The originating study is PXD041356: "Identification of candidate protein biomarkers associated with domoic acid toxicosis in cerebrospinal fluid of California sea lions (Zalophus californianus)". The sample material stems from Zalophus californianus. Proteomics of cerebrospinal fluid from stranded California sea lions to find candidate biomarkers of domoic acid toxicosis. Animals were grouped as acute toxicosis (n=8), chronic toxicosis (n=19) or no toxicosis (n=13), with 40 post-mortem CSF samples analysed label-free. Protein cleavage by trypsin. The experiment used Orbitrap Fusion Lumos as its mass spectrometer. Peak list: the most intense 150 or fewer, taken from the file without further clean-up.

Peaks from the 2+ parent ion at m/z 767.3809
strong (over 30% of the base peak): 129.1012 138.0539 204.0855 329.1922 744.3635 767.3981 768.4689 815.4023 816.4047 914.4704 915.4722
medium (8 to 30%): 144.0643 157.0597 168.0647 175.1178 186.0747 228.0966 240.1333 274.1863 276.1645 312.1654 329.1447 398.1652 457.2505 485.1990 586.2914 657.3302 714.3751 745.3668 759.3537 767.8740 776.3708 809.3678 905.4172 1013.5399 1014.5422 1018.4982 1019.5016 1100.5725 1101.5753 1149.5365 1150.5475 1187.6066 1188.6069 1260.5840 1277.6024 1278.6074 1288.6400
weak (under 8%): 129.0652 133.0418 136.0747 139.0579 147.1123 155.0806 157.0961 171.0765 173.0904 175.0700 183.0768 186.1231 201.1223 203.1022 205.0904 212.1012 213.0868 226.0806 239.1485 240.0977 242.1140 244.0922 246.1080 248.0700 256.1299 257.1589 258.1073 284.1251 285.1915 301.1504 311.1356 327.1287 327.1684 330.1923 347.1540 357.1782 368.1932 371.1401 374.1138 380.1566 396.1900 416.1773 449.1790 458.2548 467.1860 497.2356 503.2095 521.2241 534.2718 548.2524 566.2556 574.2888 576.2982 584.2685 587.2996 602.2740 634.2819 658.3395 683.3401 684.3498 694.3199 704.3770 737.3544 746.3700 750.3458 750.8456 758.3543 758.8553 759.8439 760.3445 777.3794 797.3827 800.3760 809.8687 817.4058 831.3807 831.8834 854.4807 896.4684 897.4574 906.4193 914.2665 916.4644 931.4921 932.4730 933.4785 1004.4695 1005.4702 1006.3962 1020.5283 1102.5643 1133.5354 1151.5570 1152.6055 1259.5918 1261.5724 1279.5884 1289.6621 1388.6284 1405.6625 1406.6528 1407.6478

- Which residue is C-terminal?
  R = arginine.

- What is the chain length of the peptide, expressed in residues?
  Peptide length = 16 residues.

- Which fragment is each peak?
  m/z 914.4704: y9
m/z 815.4023: y8
m/z 915.4722: y9 iso1
m/z 744.3635: y7
m/z 329.1922: y3
m/z 816.4047: y8 iso1
m/z 1100.5725: y11
m/z 1187.6066: y12
m/z 1013.5399: y10
m/z 228.0966: b3-H2O
m/z 175.1178: y1
m/z 657.3302: y6
m/z 1188.6069: y12 iso1
m/z 1101.5753: y11 iso1
m/z 745.3668: y7 iso1
m/z 457.2505: y4
m/z 1014.5422: y10 iso1
m/z 329.1447: b4-H2O
m/z 312.1654: y3-NH3
m/z 586.2914: y5
m/z 759.3537: precursor-NH3^2+ iso1
m/z 157.0597: b2-H2O
m/z 1288.6400: y13
m/z 258.1073: int. EQ
m/z 240.0977: int. EQ-H2O
m/z 602.2740: b7-H2O
m/z 746.3700: y7 iso2
m/z 347.1540: b4
m/z 758.8553: precursor-NH3^2+
m/z 503.2095: b6-H2O
m/z 416.1773: b5-H2O
m/z 175.0700: b2
m/z 897.4574: y9-NH3
m/z 658.3395: y6 iso1
m/z 896.4684: y9-H2O
m/z 330.1923: y3 iso1
m/z 817.4058: y8 iso2
m/z 458.2548: y4 iso1
m/z 246.1080: b3
m/z 587.2996: y5 iso1
m/z 155.0806: int. PG
m/z 173.0904: int. AT
m/z 797.3827: y8-H2O
m/z 521.2241: b6

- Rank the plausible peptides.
  SSATSSVVASAEQPGR (confidence 99%)

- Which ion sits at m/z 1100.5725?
  m/z 1100.5725 is identified as y11, representing the last 11 residues (SVVASAEQPGR), charge 1+.

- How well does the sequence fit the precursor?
  Compared with the calculated m/z (767.3788), the error amounts to +2.7 ppm.

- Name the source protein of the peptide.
  Protein phosphatase inhibitor 2 isoform X1 (PPP1R2, A0A6P9EXJ1), residues 19 to 34.